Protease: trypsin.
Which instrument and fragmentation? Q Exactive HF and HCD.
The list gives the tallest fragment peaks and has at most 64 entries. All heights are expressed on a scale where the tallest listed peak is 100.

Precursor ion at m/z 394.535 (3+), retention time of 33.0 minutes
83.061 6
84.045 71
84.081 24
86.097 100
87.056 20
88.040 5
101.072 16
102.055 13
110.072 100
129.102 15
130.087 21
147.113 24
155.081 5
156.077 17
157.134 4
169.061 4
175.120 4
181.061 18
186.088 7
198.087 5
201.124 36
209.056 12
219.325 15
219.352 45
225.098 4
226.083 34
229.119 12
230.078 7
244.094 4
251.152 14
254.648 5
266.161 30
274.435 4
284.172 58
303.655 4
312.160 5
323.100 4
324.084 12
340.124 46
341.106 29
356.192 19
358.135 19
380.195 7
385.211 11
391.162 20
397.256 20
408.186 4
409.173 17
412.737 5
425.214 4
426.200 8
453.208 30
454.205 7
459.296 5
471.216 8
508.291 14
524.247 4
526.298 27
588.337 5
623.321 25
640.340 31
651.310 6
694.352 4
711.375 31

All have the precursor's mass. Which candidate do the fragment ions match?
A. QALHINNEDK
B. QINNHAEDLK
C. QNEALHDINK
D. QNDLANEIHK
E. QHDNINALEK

Choice D, QNDLANEIHK. The matched b and y ions number 1 for A, 2 for B, 1 for C, 10 for D and 1 for E.

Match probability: 0.99
Explained peaks: 84.045 is imm. E-H2O | 84.081 is imm. K-NH3 | 86.097 is imm. L/I | 87.056 is imm. N | 88.040 is imm. D | 101.072 is a1 | 102.055 is imm. E | 110.072 is imm. H | 129.102 is y1-H2O | 130.087 is y1-NH3 | 147.113 is y1 | 186.088 is int. AN | 201.124 is int. DL-CO | 225.098 is b2-H2O | 226.083 is b2-NH3 | 229.119 is int. DL | 230.078 is int. ND | 244.094 is int. NE | 251.152 is int. IH | 254.648 is y4-H2O 2+ | 266.161 is y2-H2O | 284.172 is y2 | 312.160 is y5-NH3 2+ | 340.124 is b3-H2O | 341.106 is b3-NH3 | 356.192 is y6 2+ | 358.135 is b3 | 380.195 is int. EIH | 397.256 is y3 | 412.737 is y7 2+ | 453.208 is b4-H2O | 471.216 is b4 | 508.291 is y4-H2O | 524.247 is b5-H2O | 526.298 is y4 | 623.321 is y5-NH3 | 640.340 is y5 | 694.352 is y6-NH3 | 711.375 is y6